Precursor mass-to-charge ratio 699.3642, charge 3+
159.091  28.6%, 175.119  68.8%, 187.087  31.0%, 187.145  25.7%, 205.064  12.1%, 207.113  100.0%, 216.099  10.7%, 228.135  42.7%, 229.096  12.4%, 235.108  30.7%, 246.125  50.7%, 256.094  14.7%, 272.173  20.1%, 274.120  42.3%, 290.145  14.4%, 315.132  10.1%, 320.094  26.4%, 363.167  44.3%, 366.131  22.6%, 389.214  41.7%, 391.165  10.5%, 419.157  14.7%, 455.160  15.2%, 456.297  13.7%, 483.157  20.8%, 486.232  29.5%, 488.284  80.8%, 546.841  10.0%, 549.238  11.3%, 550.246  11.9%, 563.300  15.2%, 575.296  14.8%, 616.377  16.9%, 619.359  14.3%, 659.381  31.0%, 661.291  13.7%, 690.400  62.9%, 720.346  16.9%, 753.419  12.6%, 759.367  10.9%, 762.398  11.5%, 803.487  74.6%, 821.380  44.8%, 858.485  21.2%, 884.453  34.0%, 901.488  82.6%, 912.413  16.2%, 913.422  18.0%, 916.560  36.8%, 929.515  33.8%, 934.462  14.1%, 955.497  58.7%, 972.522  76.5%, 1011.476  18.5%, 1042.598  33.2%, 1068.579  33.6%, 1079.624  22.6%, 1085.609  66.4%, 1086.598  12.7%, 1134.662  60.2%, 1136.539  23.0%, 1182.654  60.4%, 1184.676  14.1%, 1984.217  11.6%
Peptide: AYQADSYLVLANQK(+43.01)VVDR
Certainty: 0.90
Next best: none
Molecular formula: C92H146N26O30
Explained intensity: 45%
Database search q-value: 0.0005
Neutral mass: 2095.071 Da
Peak assignments: a2 (207.113) | y7 (901.488) | y4 (488.284) | y8 (972.522) | y1 (175.119) | y9 (1085.609) | y8-NH3 (955.497) | b3 (363.167) | y3 (389.214) | y7-NH3 (884.453) | y9-NH3 (1068.579) | y5 (659.381) | b2 (235.108) | internal-DSY (366.131) | b9 (1011.476) | b8 M+1 (913.422) | b8 (912.413) | y2 (290.145) | y10 (1184.676) | b5 (549.238) | internal-QAD (315.132)

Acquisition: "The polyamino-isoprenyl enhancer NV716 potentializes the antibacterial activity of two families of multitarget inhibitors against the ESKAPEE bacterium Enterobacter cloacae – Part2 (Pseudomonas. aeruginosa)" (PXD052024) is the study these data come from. Species sampled: Pseudomonas aeruginosa BWHPSA046. The protein sample was treated with trypsin for digestion. Spectra from Q Exactive Plus. The software merged each recognised isotope cluster into one peak at charge 1.